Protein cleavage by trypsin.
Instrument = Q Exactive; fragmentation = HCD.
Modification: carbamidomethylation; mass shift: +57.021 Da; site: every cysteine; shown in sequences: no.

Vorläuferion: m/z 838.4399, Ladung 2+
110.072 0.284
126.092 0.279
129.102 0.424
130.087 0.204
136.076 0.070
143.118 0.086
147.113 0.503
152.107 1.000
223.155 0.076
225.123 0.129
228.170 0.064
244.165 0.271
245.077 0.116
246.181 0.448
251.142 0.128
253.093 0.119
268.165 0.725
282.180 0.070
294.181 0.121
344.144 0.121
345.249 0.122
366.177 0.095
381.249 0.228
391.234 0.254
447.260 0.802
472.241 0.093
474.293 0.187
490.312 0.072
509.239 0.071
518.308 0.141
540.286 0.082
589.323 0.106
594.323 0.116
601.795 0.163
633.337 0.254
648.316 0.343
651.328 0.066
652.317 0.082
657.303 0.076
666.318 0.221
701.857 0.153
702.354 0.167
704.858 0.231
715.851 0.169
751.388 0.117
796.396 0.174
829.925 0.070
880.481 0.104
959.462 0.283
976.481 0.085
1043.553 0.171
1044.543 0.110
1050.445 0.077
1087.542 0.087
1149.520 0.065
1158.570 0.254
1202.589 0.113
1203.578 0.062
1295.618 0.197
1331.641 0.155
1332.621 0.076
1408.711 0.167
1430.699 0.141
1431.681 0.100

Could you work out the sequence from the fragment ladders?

Neutral precursor mass: 1674.865 Da, from m/z 838.4399 at charge 2+.

y series | from C-terminus | start H2O + H+ (19.018):
y1 147.113: +128.095 = K
y2 246.181: +99.068 = V
y3 345.249: +99.068 = V
y4 474.293: +129.044 = E
y5 589.323: +115.030 = D
y7 880.481: +291.158 = a gap, perhaps K + Y
y9 1158.570: +278.089 = a gap, perhaps D + Y, or F + M, or M + M(+15.99)
y10 1295.618: +137.048 = H
y11 1408.711: +113.093 = L/I
Last y ion to whole peptide (MH+): 267.16 = an unassigned stretch

b ladder from the N-terminus, baseline proton = 1.007:
b(n) 268.165: +267.158 = an unassigned stretch
b(n) 381.249: +113.084 = L/I
b(n) 518.308: +137.059 = H
b(n) 633.337: +115.029 = D
b(n) 796.396: +163.059 = Y
b(n) 959.462: +163.066 = Y
b(n) 1202.589: +243.127 = a gap, perhaps D + K, or R + S
b(n) 1430.699: +228.110 = a gap, perhaps D + L/I, or E + V, or M + P
From the final b ion to the whole peptide (MH+ minus water): 227.16 = a gap, perhaps K + V

Across the two ladders, b 959.462 to the complement of y 589.323: 128.09 = K

Partial sequence: [267.158]LHDYYKDEVVK. L stands for leucine or isoleucine, which have the same mass.

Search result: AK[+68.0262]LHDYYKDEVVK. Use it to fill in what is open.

The gap of 267.158 is AK[+68.0262], calculated 267.158.
The peptide's calculated mass is 1674.862 Da.

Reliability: 0.99
Matched peaks:
* 110.072 = Imm-H
* 129.102 = y1-H2O
* 130.087 = y1-NH3
* 136.076 = Imm-Y
* 147.113 = y1
* 228.170 = y2-H2O
* 245.077 = internal DE
* 246.181 = y2
* 251.142 = b2-NH3
* 253.093 = internal HD
* 268.165 = b2
* 344.144 = internal DEV
* 345.249 = y3
* 366.177 = internal LHD
* 381.249 = b3
* 472.241 = internal KDEV
* 474.293 = y4
* 490.312 = a4
* 518.308 = b4
* 589.323 = y5
* 601.795 = b9 2+
* 633.337 = b5
* 648.316 = y10 2+
* 666.318 = b10 2+
* 704.858 = y11 2+
* 715.851 = b11 2+
* 796.396 = b6
* 829.925 = precursor-NH3 2+
* 880.481 = y7
* 959.462 = b7
* 1158.570 = y9
* 1202.589 = b9
* 1295.618 = y10
* 1408.711 = y11
* 1430.699 = b11